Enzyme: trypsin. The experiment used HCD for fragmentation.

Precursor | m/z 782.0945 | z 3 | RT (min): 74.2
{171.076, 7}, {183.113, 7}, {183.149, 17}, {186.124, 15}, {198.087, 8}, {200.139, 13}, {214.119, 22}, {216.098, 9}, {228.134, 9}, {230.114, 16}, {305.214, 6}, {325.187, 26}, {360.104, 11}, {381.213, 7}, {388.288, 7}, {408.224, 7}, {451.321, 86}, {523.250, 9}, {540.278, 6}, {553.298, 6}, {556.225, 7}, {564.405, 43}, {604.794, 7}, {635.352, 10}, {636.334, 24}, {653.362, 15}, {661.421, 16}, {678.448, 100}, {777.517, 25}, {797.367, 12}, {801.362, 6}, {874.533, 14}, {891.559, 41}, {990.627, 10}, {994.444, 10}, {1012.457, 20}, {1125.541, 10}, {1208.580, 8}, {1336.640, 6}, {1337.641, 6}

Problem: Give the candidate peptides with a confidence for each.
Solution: QSPINIDEDLTQVNVNLK(tmtpro)
Chance of being right: 99%

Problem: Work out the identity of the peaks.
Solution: [(678.448, "y3"), (451.321, "y1"), (564.405, "y2"), (891.559, "y5"), (325.187, "int. PIN"), (777.517, "y4"), (636.334, "b6-NH3"), (214.119, "int. VN"), (1012.457, "b9"), (661.421, "y3-NH3"), (230.114, "int. TQ"), (653.362, "b6"), (186.124, "int. VN-CO"), (874.533, "y5-NH3"), (200.139, "int. IN-CO"), (360.104, "int. DED"), (994.444, "b9-H2O"), (635.352, "b6-H2O"), (990.627, "y6"), (1125.541, "b10"), (228.134, "int. IN"), (523.250, "b5-NH3"), (216.098, "b2"), (1208.580, "b11-H2O"), (198.087, "b2-H2O"), (408.224, "b4-H2O"), (1337.641, "b12-H2O isotope"), (540.278, "b5"), (553.298, "int. PINID"), (305.214, "cleaved tag"), (1336.640, "b12-H2O")]